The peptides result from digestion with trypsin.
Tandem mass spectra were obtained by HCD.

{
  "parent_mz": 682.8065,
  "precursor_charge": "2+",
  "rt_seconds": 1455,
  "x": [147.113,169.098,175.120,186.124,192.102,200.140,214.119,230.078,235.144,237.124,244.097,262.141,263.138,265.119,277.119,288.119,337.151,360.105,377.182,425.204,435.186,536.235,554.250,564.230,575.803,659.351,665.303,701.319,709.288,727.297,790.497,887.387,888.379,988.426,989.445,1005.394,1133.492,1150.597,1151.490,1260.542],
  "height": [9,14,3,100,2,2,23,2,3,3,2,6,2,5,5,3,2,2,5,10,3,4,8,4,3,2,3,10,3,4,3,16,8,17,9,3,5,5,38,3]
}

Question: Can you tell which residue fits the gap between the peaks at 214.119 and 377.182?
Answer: With a residue mass of 163.063, tyrosine (Y) matches the gap of 163.063.

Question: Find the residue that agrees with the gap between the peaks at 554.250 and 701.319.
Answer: It works out to 147.069, which fits phenylalanine (F) (residue mass 147.068).

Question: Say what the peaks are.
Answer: y(1) = 147.113, y(2) = 262.141, y(3) = 425.204, y(4) = 554.250, y(5) = 701.319, y(7) = 887.387, y(8) = 988.426, y(9) = 1151.490, b(2) = 214.119, b(3) = 377.182, y(4)-H2O = 536.235, y(7)-H2O++ = 435.186, y(9)-H2O = 1133.492, a(2) = 186.124, int. VY-CO = 235.144, int. YT-CO = 237.124, int. VY = 263.138, int. YT = 265.119, int. EF = 277.119, int. TGE = 288.119

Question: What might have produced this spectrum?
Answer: NVYTGEFEYDK (99%)

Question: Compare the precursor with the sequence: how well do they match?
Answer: The deviation from the calculated m/z of 682.8039 is +3.8 ppm.